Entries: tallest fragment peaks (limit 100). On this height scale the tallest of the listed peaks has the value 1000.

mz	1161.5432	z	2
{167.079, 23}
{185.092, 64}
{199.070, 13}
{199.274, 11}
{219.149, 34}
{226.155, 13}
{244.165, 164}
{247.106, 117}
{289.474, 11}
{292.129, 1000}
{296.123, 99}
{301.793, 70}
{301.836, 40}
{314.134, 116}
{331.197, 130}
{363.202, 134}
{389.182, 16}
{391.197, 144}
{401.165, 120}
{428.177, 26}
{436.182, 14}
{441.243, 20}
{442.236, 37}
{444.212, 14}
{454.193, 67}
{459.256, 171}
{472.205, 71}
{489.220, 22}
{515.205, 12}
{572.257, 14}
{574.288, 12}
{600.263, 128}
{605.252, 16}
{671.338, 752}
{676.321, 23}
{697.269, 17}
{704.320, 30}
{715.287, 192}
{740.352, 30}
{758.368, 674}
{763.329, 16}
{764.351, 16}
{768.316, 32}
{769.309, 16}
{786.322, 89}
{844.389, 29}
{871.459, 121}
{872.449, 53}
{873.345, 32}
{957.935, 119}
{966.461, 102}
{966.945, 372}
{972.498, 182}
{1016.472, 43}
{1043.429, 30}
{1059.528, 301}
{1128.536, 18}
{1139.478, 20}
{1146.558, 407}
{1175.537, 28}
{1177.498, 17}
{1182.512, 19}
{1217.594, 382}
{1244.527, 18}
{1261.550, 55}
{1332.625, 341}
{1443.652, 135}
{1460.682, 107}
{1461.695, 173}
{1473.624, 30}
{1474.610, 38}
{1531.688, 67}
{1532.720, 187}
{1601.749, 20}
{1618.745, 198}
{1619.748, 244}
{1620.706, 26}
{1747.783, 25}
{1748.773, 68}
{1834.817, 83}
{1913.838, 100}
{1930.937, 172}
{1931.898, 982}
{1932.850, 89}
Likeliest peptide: SGFVPSESAQDASSTLSPDQSPK (confidence 99%)
Elemental formula: C97H152N26O40
Calculated mass: 2321.0659 Da
Precursor mass error: +2.6 ppm
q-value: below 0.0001
Protein match: Tricalbin (SMACR_02980, A0A8S8ZX74)
Protein's organism: Sordaria macrospora
Assigned peaks: 292.129 (b3) | 1931.898 (y19) | 671.338 (y6) | 758.368 (y7) | 1146.558 (y11) | 1217.594 (y12) | 1332.625 (y13) | 1059.528 (y10) | 1619.748 (y16 iso1) | 1618.745 (y16) | 972.498 (y9) | 1461.695 (y14 iso1) | 459.256 (y4) | 244.165 (y2) | 391.197 (b4) | 1443.652 (y14-NH3) | 363.202 (a4) | 331.197 (y3) | 600.263 (internal PSESAQ) | 871.459 (y8) | 401.165 (internal PSES) | 957.935 (y19-NH3^2) | 314.134 (internal PSE) | 1460.682 (y14) | 966.461 (y19^2) | 1913.838 (y19-H2O) | 296.123 (internal PSE-H2O) | 1834.817 (y18) | 472.205 (internal PSESA) | 1748.773 (b18) | 185.092 (internal PS) | 442.236 (y4-NH3) | 740.352 (y7-H2O) | 704.320 (b7) | 844.389 (b9-H2O) | 428.177 (internal SPDQ) | 1747.783 (y17) | 1601.749 (y16-NH3) | 441.243 (y4-H2O) | 1128.536 (y11-H2O) | 226.155 (y2-H2O) | 574.288 (y5)

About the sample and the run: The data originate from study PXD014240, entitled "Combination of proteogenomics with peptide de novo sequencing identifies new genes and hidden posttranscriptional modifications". Origin (species): Sordaria macrospora. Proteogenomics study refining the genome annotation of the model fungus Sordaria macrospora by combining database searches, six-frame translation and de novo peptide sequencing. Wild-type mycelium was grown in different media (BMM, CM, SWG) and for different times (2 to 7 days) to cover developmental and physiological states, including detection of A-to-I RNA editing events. Experimental condition: strain: R19027 (wild type); genotype: wild type; genome: PRJNA391581; material: mycelium; time: 7 days; medium: BMM liquid medium; method: trypsin digestion, pH 8. The proteins underwent trypsin digestion.